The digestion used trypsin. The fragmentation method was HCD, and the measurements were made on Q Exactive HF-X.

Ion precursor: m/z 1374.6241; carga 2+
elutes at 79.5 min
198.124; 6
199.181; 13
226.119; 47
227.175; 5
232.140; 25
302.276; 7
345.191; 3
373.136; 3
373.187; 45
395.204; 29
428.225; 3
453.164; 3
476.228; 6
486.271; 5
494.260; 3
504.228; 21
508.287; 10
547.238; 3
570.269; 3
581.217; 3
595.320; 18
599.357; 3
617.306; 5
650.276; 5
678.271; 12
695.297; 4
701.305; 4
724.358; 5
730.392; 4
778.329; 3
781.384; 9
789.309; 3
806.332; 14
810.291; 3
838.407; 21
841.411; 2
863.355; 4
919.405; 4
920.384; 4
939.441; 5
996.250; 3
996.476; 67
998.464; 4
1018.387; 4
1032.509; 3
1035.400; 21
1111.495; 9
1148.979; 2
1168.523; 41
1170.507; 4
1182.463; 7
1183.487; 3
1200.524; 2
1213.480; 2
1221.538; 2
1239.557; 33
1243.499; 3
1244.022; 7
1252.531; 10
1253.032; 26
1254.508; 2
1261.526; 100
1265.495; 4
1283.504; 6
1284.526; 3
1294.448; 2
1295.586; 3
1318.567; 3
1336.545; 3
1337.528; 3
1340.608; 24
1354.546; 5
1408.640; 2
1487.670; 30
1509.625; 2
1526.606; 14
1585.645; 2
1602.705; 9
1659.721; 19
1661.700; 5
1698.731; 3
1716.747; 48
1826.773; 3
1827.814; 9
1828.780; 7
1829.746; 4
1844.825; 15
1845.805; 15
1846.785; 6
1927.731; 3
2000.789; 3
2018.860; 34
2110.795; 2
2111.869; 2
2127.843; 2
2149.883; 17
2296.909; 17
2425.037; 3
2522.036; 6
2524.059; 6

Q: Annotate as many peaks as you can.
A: y_2 +GR 232.140; y_3 +Y 395.204; y_4 +I 508.287; y_5 +S 595.320; y_6 +E 724.358; y_7 +G 781.384; y_8 +G 838.407; y_9 +T 939.441; y_10 +G 996.476; y_11 +D 1111.495; y_12 +G 1168.523; y_13 +A 1239.557; y_14 +T 1340.608; y_15 +F 1487.670; y_16 +D 1602.705; y_17 +G 1659.721; y_18 +G 1716.747; y_19 +Q 1844.825; y_20 +C(+71.04) 2018.860; y_21 +M 2149.883; y_22^2 +F 1148.979; y_23 +Q 2425.037; y_24^2 +P 1261.526; b_2 +II 227.175; b_5 +PQF 599.357; b_6 +M 730.392; b_8 +C(+71.04)Q 1032.509; b_12 1408.640; y_13-18 1221.538; y_18-18 1698.731; y_19-18 1826.773; y_24-18^2 1252.531; y_24-17^2 1253.032; a_2 199.181; int PQ-28 198.124; int PQ 226.119; int PQF 373.187; int FMC(+71.04) 453.164; int IPQF 486.271; int PQFM 504.228; int QFMC(+71.04) 581.217; int PQFMC(+71.04) 678.271; int PQFMC(+71.04)Q 806.332

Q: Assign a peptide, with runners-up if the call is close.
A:
1. IIPQFMC(+71.04)QGGDFTAGDGTGGESIYGR: fairly high, 90%